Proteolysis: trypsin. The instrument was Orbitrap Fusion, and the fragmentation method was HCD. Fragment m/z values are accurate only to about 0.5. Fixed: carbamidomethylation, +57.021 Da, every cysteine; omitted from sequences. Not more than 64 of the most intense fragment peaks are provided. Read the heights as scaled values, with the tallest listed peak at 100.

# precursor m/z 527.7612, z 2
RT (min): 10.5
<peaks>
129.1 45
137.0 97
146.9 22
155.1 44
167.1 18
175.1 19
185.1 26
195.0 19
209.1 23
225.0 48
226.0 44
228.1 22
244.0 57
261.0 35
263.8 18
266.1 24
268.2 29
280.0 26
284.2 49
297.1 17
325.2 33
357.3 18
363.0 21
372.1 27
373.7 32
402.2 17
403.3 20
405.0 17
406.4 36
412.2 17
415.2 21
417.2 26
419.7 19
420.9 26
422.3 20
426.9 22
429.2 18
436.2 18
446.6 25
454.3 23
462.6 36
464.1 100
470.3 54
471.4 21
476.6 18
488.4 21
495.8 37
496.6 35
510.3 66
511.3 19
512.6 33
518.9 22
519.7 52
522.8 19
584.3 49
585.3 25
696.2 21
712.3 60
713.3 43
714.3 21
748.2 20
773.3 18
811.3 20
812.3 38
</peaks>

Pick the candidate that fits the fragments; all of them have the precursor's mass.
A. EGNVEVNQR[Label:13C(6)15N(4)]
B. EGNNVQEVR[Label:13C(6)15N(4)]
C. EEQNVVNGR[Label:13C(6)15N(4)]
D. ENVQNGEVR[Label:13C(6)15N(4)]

D, ENVQNGEVR[Label:13C(6)15N(4)]. Matched b and y ion counts: 3 for A, 3 for B, 2 for C and 9 for D.

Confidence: secure, 99%
Ion assignments:
712.3 y6
244.0 b2
470.3 y4
584.3 y5
284.2 y2
406.4 y7²⁺
325.2 b3-H2O
185.1 y1
266.1 y2-H2O
518.9 prec-H2O²⁺
471.4 y4 isotope
811.3 y7
167.1 y1-H2O